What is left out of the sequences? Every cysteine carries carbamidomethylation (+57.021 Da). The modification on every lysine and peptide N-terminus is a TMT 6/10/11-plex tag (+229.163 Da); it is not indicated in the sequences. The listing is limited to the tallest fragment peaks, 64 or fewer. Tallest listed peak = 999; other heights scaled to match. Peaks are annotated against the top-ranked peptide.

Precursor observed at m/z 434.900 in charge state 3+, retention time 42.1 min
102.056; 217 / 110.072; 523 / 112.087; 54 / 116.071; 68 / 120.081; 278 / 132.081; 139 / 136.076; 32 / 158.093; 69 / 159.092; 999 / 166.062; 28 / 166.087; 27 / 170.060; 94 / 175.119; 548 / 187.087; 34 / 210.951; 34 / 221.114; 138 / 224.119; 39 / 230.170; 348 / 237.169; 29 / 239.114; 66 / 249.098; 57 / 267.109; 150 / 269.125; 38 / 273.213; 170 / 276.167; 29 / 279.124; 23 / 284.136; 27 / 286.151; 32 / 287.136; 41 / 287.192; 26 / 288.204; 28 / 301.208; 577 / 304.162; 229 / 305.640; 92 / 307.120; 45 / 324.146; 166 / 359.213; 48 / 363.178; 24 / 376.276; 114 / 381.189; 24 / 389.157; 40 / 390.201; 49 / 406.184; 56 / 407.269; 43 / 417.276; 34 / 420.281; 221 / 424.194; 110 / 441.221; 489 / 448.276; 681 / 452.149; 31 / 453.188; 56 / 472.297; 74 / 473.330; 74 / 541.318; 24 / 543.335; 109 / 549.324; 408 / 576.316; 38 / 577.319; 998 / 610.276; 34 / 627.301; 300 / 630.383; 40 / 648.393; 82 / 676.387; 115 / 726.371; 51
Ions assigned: 175.119 y1 +R; 304.162 y2 +E; 441.221 y3 +H; 221.114 y3++; 627.301 y4 +W; 726.371 y5 +V; 301.208 b1 +A; 448.276 b2 +F; 577.319 b3 +E; 676.387 b4 +V; 158.093 y1-NH3; 286.151 y2-H2O; 287.136 y2-NH3; 424.194 y3-NH3; 610.276 y4-NH3; 305.640 y4-NH3++; 273.213 a1; 420.281 a2; 549.324 a3; 648.393 a4; 239.114 internal HE-CO; 249.098 internal HE-H2O; 267.109 internal HE; 324.146 internal WH; 453.188 internal WHE; 102.056 imm E; 110.072 imm H; 112.087 imm R-NH3; 120.081 imm F; 159.092 imm W; 230.170 intact tag
Possible identities:
1. AFEVWHER, 99%
PTMs: only the fixed ones
Molecular formula: C58[13C]4H88N15[15N]O15
Calculated monoisotopic mass: 1301.6720 Da
Matched intensity: 84%
Bonds covered: 7 of 7
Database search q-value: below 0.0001
Source protein: Obscurin (Obscn, A2AAJ9)
Location: 6917-6924

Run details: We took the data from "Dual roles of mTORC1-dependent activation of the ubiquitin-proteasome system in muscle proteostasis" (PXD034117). This sample is of Mus musculus origin. Conditions of this sample: material: skeletal muscle. Proteins were proteolysed with trypsin. Measurements were performed with Q Exactive HF as the instrument.